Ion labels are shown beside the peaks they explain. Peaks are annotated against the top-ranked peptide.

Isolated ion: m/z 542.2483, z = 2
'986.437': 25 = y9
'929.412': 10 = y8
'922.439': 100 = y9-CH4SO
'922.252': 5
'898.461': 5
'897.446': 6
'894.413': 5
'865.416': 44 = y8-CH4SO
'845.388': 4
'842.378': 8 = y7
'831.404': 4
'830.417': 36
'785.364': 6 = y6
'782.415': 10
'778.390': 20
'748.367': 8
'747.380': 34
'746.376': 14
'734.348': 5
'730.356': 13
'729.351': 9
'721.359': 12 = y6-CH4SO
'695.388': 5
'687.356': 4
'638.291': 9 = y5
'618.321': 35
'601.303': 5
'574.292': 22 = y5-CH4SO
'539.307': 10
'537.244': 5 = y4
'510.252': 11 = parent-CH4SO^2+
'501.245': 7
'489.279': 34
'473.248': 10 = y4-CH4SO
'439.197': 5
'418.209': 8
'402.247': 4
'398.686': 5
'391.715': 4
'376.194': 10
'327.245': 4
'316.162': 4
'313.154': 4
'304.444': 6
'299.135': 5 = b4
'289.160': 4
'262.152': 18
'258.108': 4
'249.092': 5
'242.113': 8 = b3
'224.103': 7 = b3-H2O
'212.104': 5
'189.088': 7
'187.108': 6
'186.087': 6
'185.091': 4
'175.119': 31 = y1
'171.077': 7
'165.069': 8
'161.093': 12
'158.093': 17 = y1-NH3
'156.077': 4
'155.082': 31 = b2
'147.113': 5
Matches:
1. PGSGFTNTM(ox)R [secure, 99%]
Modified residues: oxidation on M9 | Theoretical neutral mass: 1082.4815 Da | Share of listed intensity explained: 46% | Cleavages seen: 7 of 9 | Source protein: Pyruvate kinase PKM (PKM, P14618) | Protein's organism: Homo sapiens | Precursor neutral mass: 1082.482 Da | Residues the ladder does not order: N7-M9

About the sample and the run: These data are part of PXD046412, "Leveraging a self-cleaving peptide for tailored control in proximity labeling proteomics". Origin (species): Homo sapiens. Sample conditions: material: cells; extract: streptavidin pull-down of biotinylated proteins. Proteolysis was carried out with trypsin. The instrument was Q Exactive HF. Note that fragments of known charge are reported as if singly charged.